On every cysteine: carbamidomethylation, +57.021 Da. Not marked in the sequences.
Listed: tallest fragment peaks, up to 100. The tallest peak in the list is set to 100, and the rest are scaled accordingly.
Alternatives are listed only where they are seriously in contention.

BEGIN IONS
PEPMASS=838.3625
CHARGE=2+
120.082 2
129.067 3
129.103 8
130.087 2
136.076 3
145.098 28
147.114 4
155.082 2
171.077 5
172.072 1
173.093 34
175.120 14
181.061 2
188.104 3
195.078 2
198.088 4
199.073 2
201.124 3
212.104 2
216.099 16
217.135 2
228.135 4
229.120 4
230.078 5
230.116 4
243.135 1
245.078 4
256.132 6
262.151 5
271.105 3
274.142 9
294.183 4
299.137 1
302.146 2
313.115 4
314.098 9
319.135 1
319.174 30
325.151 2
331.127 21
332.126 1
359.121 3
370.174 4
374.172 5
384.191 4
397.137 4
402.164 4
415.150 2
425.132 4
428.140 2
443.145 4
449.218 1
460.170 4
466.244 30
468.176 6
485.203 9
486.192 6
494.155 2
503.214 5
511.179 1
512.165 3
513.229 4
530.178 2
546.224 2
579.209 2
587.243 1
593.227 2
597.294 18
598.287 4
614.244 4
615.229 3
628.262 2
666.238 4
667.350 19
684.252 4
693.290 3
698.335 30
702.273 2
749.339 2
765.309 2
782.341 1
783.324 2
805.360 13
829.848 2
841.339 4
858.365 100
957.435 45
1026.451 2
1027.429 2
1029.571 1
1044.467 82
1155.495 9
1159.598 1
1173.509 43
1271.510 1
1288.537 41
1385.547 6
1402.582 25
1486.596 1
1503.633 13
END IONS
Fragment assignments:
* 175.120 = y1 +R
* 262.151 = y2 +S
* 319.174 = y3 +G
* 466.244 = y4 +F
* 698.335 = y6 +TM
* 858.365 = y7 +C
* 957.435 = y8 +V
* 1044.467 = y9 +S
* 1173.509 = y10 +E
* 1288.537 = y11 +D
* 1402.582 = y12 +N
* 1503.633 = y13 +T
* 173.093 = b2 +TA
* 274.142 = b3 +T
* 503.214 = b5 +ND
* 302.146 = y3-NH3
* 449.218 = y4-NH3
* 841.339 = y7-NH3
* 1026.451 = y9-H2O
* 1155.495 = y10-H2O
* 1271.510 = y11-NH3
* 1385.547 = y12-NH3
* 1486.596 = y13-NH3
* 155.082 = b2-H2O
* 256.132 = b3-H2O
* 370.174 = b4-H2O
* 485.203 = b5-H2O
* 614.244 = b6-H2O
* 615.229 = b6-NH3
* 145.098 = a2
* 829.848 = p-NH3++
* 188.104 = TN-CO internal
* 198.088 = TN-H2O internal
* 216.099 = TN internal
* 230.078 = ND internal
* 245.078 = DE internal
* 313.115 = TND-H2O internal
* 331.127 = TND internal
* 359.121 = NDE internal
* 402.164 = ATND internal
* 460.170 = TNDE internal
* 120.082 = imm(F)
Possible identities:
1. TATNDESVCTMFGSR - 0.99
Mods: only the fixed ones; Calculated monoisotopic mass: 1674.6978 Da; Precursor mass error: +7.6 ppm; Intensity explained: 76%; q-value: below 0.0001; Observed mass: 1674.710 Da

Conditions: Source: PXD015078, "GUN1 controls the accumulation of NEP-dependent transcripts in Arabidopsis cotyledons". organism=Arabidopsis thaliana. The sample: strain: Col-0; genotype: wild type; material: seedlings (cotyledons); treatment: lincomycin; time: 6 days after sowing; extract: soluble protein fraction. The digestion used trypsin. Acquisition was done on Q Exactive.